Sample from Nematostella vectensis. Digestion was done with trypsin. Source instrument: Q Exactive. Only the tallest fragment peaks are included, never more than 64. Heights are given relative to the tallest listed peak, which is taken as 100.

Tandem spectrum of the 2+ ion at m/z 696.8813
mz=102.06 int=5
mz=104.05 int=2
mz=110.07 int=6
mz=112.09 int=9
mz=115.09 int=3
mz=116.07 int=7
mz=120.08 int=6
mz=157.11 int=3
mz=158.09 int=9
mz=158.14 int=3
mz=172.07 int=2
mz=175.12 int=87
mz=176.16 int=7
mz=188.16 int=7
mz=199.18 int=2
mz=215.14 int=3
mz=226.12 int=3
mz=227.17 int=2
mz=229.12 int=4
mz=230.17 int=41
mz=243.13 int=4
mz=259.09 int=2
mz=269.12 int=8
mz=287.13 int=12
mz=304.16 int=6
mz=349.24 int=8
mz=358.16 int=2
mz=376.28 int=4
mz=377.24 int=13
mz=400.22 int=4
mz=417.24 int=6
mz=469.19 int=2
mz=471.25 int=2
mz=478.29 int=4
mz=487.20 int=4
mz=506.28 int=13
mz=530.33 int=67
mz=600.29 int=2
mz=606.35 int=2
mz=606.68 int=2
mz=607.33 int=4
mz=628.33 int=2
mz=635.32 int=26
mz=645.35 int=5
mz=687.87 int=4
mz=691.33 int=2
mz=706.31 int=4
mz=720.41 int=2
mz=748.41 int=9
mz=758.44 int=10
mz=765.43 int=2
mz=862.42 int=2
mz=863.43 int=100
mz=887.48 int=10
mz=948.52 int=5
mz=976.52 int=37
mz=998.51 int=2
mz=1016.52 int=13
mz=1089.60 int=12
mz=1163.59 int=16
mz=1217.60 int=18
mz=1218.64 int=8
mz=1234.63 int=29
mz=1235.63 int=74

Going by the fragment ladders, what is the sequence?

The precursor has m/z 696.8813 and charge 2+, which gives a neutral mass of 1391.748 Da.

y series read C-terminus first; origin at water plus a proton (19.018):
y1 175.12: +156.10 = R
y2 304.16: +129.04 = E
y3 417.24: +113.08 = L/I
y4 530.33: +113.09 = L/I
y5 645.35: +115.02 = D
y6 758.44: +113.09 = L/I
y7 887.48: +129.04 = E
y8 1016.52: +129.04 = E
What remains between the final y ion and the whole peptide (MH+)? 376.24 = F with the terminal +229.16

b ions, from the N-terminus, starting at a proton (1.007):
b1 377.24: +376.23 = F with the terminal +229.16
b2 506.28: +129.04 = E
b3 635.32: +129.04 = E
b4 748.41: +113.09 = L/I
b5 863.43: +115.02 = D
b6 976.52: +113.09 = L/I
b7 1089.60: +113.08 = L/I
b8 1218.64: +129.04 = E
Whole peptide (MH+, less water) minus the last b ion: 156.10 = R

Sequence matched: (+229.16)-FEEIDIIER (theoretical mass 1391.750 Da). The masses do not tell L from I, so that choice is not read from the ladders.

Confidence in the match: 99%
Fragment annotation: immonium E = 102.06, immonium R-NH3 = 112.09, immonium F = 120.08, y1-H2O = 157.11, y1-NH3 = 158.09, y1 = 175.12, int. II-CO = 199.18, int. EI-CO = 215.14, int. II = 227.17, int. ID = 229.12, intact tag = 230.17, int. EI = 243.13, int. EE = 259.09, y2-NH3 = 287.13, y2 = 304.16, a1 = 349.24, int. EID = 358.16, b1 = 377.24, y3-NH3 = 400.22, y3 = 417.24, int. EIDI = 471.25, a2 = 478.29, int. EEID = 487.20, b2 = 506.28, y4 = 530.33, a3 = 607.33, y5-NH3 = 628.33, b3 = 635.32, y5 = 645.35, precursor-H2O²⁺ = 687.87, a4 = 720.41, b4 = 748.41, y6 = 758.44, b5 = 863.43, y7 = 887.48, a6 = 948.52, b6 = 976.52, y8-H2O = 998.51, y8 = 1016.52, b7 = 1089.60, b8 = 1218.64